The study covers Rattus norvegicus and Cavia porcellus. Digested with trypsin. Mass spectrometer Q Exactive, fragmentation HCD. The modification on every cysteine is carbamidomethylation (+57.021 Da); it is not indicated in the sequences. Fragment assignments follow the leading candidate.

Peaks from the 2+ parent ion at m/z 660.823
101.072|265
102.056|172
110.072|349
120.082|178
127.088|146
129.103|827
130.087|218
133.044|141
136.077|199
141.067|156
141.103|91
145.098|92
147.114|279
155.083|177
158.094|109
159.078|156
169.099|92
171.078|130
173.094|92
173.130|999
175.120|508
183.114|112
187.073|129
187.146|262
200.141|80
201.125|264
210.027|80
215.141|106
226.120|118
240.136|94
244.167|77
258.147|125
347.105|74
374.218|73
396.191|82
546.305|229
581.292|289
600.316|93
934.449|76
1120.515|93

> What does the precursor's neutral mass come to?
Computed: 1319.631 Da. Method: (m/z − 1.00728) × 2.

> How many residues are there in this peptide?
Peptide length = 12 residues.

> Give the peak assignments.
  101.072 imm(Q)
  102.056 imm(E)
  133.044 imm(C(cam))
  158.094 y_1-NH3
  173.130 a_2
  175.120 y_1
  183.114 b_2-H2O
  201.125 b_2
  240.136 b_3-H2O
  258.147 b_3
  347.105 int. GEC
  374.218 y_3
  546.305 y_5
  934.449 y_8
  1120.515 y_10

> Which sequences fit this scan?
TVGECLDATAQR
Probability: 0.99
Lower-ranked matches: none in contention

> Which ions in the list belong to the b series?
b2 and b3.

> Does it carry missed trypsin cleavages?
None were missed.